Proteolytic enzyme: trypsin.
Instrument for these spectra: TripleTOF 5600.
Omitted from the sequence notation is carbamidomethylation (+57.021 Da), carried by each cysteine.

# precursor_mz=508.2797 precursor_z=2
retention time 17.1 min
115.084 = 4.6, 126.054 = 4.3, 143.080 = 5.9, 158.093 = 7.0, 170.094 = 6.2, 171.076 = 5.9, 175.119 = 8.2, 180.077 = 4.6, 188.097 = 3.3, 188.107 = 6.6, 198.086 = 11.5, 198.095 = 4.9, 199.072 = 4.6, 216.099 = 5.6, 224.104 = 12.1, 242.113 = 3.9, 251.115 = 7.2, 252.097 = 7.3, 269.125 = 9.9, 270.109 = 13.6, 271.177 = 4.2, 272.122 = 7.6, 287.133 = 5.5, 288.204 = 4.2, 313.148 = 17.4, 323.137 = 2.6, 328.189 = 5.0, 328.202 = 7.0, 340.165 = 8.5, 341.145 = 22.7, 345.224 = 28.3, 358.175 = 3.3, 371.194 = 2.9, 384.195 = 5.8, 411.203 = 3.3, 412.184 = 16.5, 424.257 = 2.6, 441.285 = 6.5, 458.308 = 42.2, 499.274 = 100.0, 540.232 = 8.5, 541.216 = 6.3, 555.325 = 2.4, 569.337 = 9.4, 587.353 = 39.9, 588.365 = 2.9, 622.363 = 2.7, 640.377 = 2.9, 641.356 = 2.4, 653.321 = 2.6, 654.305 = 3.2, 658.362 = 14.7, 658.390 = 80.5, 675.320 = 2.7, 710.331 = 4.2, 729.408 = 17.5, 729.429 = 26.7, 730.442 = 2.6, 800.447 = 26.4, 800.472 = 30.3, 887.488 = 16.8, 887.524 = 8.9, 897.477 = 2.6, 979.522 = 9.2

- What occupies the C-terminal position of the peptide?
  Arginine, R.

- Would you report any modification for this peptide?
  None to report.

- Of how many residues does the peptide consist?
  10 residues long.

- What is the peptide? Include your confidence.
  * QSAAAELGLR, 99%

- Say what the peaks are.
  499.274 [p-H2O++], 658.390 [y6], 458.308 [y4], 587.353 [y5], 800.472 [y8], 345.224 [y3], 729.429 [y7], 341.145 [b4-NH3], 887.488 [y9], 412.184 [b5-NH3], 270.109 [b3-NH3], 198.086 [b2-H2O], 269.125 [b3-H2O], 569.337 [y5-H2O], 340.165 [b4-H2O], 540.232 [b6-H2O], 175.119 [y1], 272.122 [internal-AAE], 158.093 [y1-NH3], 328.202 [y3-NH3], 188.107 [a2], 441.285 [y4-NH3], 541.216 [b6-NH3], 143.080 [internal-AA], 216.099 [b2], 287.133 [b3], 115.084 [internal-AA-CO], 199.072 [b2-NH3], 288.204 [y2], 271.177 [y2-NH3], 358.175 [b4], 411.203 [b5-H2O], 654.305 [b7-NH3], 588.365 [y5 isotope], 371.194 [internal-AELG], 640.377 [y6-H2O], 653.321 [b7-H2O], 730.442 [y7 isotope], 641.356 [y6-NH3]

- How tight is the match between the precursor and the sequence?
  Referenced to the computed m/z of 508.2802, the error is -0.9 ppm.

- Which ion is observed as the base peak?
  At m/z 499.274: p-H2O++, corresponding to the whole peptide after loss of water.

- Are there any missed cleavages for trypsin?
  Zero missed sites.